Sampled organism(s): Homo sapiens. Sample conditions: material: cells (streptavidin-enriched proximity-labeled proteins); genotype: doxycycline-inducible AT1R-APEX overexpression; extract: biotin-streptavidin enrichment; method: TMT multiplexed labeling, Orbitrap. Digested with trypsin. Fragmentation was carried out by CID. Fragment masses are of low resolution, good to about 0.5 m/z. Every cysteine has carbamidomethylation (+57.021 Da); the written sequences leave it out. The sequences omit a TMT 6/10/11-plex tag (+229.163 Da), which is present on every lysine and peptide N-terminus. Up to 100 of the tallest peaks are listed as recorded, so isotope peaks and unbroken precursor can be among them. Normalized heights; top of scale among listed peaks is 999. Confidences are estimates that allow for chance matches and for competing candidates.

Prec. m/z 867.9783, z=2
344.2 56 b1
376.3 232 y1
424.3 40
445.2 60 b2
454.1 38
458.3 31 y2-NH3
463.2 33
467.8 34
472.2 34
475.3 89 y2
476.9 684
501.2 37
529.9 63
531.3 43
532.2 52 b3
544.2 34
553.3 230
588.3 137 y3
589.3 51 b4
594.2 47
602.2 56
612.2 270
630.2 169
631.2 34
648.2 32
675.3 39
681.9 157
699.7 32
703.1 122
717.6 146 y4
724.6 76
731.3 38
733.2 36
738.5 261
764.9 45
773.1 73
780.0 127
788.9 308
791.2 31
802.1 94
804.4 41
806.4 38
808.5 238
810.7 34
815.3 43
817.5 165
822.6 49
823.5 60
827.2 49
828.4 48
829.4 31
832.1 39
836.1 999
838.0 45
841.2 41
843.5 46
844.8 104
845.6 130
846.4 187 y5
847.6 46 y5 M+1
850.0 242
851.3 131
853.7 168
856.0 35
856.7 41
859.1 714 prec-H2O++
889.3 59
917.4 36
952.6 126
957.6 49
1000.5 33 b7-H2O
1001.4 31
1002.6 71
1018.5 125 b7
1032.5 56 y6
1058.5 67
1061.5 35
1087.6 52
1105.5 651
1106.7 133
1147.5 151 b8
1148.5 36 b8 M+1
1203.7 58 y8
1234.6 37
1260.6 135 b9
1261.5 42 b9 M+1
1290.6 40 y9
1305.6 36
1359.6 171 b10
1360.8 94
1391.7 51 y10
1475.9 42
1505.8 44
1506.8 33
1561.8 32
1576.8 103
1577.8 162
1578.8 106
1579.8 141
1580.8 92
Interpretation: NTSGNWEELVK, probability 99%
Calculated monoisotopic mass: 1733.9354 Da; Precursor error: +3.8 ppm; Cleavages seen: 10 of 10; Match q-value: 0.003; From protein: Clathrin heavy chain 1 (CLTC, Q00610); Protein's organism: Homo sapiens; Order not fixed by the main ion series: none